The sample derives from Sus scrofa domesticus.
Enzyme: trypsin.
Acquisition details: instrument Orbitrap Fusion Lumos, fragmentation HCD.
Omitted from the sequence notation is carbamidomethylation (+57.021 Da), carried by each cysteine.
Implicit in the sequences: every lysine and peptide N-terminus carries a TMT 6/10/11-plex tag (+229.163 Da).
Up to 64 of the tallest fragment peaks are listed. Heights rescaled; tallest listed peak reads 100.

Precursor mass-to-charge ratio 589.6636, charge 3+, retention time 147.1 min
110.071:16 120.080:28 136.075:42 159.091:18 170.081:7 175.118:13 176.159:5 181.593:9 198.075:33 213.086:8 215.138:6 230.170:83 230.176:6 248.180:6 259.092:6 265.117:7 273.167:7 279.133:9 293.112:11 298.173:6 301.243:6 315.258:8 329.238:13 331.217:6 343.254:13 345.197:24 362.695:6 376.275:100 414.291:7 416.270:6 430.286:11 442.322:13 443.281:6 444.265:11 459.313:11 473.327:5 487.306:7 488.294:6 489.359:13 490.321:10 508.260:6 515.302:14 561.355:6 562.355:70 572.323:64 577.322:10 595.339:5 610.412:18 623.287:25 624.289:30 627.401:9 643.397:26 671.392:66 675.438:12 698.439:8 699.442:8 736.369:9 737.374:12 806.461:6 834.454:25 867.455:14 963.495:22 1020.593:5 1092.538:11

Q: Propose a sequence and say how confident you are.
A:
1) DVAGVYEEIWK	0.99

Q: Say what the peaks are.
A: y1 = 376.275, y2 = 562.355, y3 = 675.438, b1 = 345.197, b2 = 444.265, b3 = 515.302, b4 = 572.323, b5 = 671.392, b6 = 834.454, b7 = 963.495, b8 = 1092.538, y2-NH3^2+ = 273.167, a2 = 416.270, a3 = 487.306, a5 = 643.397, a6 = 806.461, int(EE) = 259.092, int(YE-CO) = 265.117, int(YE) = 293.112, imm Y = 136.075, imm W = 159.091, cleaved tag = 230.170